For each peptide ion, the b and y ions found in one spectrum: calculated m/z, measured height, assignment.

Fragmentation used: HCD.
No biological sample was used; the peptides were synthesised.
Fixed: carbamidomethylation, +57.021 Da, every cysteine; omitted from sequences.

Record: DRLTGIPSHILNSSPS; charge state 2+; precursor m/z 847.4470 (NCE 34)
106.050 65 y1
203.103 638 y2
272.135 40 b2
290.135 60 y3
377.167 46 y4
486.267 51 b4
489.262 999 b9^2
543.289 95 b5
545.804 518 b10^2
602.346 200 b11^2
656.373 530 b6
659.367 244 b12^2
702.883 102 b13^2
753.425 64 b7
840.457 389 b8
977.516 220 b9
1038.521 55 y10
1090.600 118 b10
1203.684 82 b11

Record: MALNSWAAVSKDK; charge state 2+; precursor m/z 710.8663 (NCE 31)
147.113 98 y1
203.085 999 b2
262.140 214 y2
316.169 329 b3
390.235 114 y3
430.212 103 b4
452.748 21 y8^2
477.267 563 y4
496.264 68 y9^2
517.244 88 b5
553.285 184 y10^2
576.335 223 y5
580.300 10 b11^2
609.828 406 y11^2
645.346 232 y12^2
647.372 447 y6
703.323 16 b6
718.409 736 y7
774.360 19 b7
845.397 45 b8
904.489 513 y8
944.466 20 b9
991.521 604 y9
1031.498 8 b10
1105.564 682 y10
1218.648 228 y11
1274.620 33 b12
1289.685 81 y12

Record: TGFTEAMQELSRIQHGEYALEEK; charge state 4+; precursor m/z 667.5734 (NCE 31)
147.113 277 y1
159.076 808 b2
203.103 354 y3^2
276.155 563 y2
306.145 529 b3
405.198 137 y3
407.193 154 b4
518.282 109 y4
538.256 245 y9^2
558.293 40 y14^3
589.319 118 y5
601.307 41 y15^3
607.272 70 b6
643.994 133 y16^3
658.828 98 y11^2
676.319 54 b12^2
687.674 383 y17^3
711.353 591 y18^3
736.878 104 y12^2
752.383 203 y6
754.367 626 y19^3
755.032 558 b20^3
780.394 384 y13^2
788.050 999 y20^3
836.936 461 y14^2
837.072 227 y21^3
856.080 140 y22^3
865.420 49 b15^2
881.425 105 y7
893.931 87 b16^2
901.458 751 y15^2
938.447 352 y8
958.452 102 b17^2
965.487 728 y16^2
1031.007 450 y17^2
1066.526 539 y18^2
1075.502 227 b19^2
1075.505 227 y9
1108.498 51 b10
1131.047 170 y19^2
1132.044 125 b20^2
1181.571 78 y20^2
1203.564 28 y10
1316.648 23 y11

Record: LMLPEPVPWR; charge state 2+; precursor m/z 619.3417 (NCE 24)
175.119 8 y1
245.132 649 b2
327.690 31 y5^2
358.216 194 b3
392.211 4 y6^2
440.737 741 y7^2
455.269 4 b4
458.251 76 y3
497.279 445 y8^2
557.319 5 y4
584.311 20 b5
654.372 319 y5
780.432 18 b7
783.415 53 y6
880.468 999 y7
993.552 120 y8
1124.592 10 y9

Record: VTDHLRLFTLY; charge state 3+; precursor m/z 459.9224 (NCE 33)
182.081 999 y1
201.123 103 b2
295.165 33 y2
361.701 293 b6^2
418.243 262 b7^2
453.209 52 b4
491.777 367 b8^2
542.301 245 b9^2
566.293 41 b5
722.394 65 b6
835.478 82 b7
982.547 96 b8
1083.595 131 b9

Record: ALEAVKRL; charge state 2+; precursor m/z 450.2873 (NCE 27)
132.102 7 y1
185.128 432 b2
288.203 53 y2
293.705 60 y5^2
314.171 143 b3
358.227 509 y6^2
384.740 68 b7^2
385.208 91 b4
414.769 327 y7^2
416.298 182 y3
484.277 20 b5
515.366 213 y4
586.404 568 y5
715.446 999 y6
828.530 28 y7

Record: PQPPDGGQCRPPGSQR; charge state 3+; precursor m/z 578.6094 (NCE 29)
175.119 7 y1
226.119 211 b2
321.172 2 y6^2
323.171 2 b3
399.222 1 y7^2
420.224 1 b4
479.238 2 y8^2
535.251 3 b5
543.267 1 y9^2
544.284 1 y5
571.778 3 y10^2
600.289 120 y11^2
641.337 17 y6
649.294 5 b7
657.802 62 y12^2
706.328 134 y13^2
754.855 999 y14^2
818.884 8 y15^2